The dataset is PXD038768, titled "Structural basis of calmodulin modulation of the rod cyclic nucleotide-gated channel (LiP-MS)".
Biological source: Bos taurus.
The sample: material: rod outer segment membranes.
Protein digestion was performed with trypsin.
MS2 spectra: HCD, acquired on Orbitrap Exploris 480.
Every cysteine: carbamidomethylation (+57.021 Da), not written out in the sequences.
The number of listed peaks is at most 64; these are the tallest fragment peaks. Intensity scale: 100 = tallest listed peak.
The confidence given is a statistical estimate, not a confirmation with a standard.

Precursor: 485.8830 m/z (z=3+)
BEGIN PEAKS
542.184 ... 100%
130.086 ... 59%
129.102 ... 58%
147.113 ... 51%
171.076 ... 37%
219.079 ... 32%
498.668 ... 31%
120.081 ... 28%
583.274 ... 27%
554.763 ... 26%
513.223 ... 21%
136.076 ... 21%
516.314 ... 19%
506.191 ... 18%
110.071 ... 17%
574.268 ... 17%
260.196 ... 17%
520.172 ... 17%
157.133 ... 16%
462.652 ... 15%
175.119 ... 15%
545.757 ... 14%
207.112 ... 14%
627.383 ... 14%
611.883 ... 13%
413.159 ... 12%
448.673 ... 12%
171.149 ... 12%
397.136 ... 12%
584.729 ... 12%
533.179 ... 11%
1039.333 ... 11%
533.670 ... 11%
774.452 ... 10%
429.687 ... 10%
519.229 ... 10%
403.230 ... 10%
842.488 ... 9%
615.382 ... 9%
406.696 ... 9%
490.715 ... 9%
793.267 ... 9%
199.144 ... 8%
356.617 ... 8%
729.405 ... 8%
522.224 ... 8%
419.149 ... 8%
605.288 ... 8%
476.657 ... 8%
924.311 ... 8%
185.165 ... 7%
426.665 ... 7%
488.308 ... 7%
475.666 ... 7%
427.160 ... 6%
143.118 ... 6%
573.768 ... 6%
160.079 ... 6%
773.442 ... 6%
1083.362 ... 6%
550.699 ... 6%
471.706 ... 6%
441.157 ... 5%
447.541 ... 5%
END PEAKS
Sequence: DMTPEQLDDILK, carrying a calcium ion in place of two protons (+37.947 Da) at an undetermined site (prob. 90%)
From protein: Sodium/potassium-transporting ATPase subunit alpha-1 (ATP1A1, Q08DA1)
Marked peaks:
129.102: y1-H2O
130.086: y1-NH3
147.113: y1
219.079: a2
260.196: y2
447.541: y11 3+
488.308: y4
506.191: PE[+37.9469]QL internal
545.757: y9-H2O 2+
554.763: y9 2+
605.288: y10 2+
1083.362: b9